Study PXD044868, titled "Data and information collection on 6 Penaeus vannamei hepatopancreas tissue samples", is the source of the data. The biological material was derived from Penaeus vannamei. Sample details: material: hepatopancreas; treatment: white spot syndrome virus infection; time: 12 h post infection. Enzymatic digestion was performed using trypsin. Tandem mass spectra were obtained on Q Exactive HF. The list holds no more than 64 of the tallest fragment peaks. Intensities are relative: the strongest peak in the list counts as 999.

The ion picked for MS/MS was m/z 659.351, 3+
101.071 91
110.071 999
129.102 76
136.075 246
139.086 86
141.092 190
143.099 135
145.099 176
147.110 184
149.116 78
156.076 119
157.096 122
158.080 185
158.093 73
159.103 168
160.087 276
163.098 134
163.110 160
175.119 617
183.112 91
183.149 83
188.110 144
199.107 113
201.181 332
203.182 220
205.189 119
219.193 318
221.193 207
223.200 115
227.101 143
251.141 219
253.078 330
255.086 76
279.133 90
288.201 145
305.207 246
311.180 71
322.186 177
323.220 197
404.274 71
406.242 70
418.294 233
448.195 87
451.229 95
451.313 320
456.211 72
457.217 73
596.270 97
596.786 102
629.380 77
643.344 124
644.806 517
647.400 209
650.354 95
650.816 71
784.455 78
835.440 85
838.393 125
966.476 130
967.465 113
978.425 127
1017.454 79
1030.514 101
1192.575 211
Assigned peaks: 175.119 [y1+], 322.186 [y2+], 650.354 [y5+], 835.440 [y7+], 966.476 [y8+], 1192.575 [y10+], 596.786 [y10++], 418.294 [b1+], 647.400 [b3+], 784.455 [b4+], 158.093 [y1-NH3+], 629.380 [b3-H2O+], 101.071 [Imm-Q], 110.071 [Imm-H]
Suggested sequence: [iTRAQ8plex]-ITQHPEMGQNLTFR, high, 99%
Chemical formula: C79[13C]7H138N25[15N]O25S; Theoretical neutral mass: 1975.0252 Da; Intensity explained: 29%; Backbone bonds with an ion: 8 of 13; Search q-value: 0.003; Species: Penaeus vannamei; Order not fixed by the main ion series: T2-Q3, P5-E6, G8-Q9, N10-T12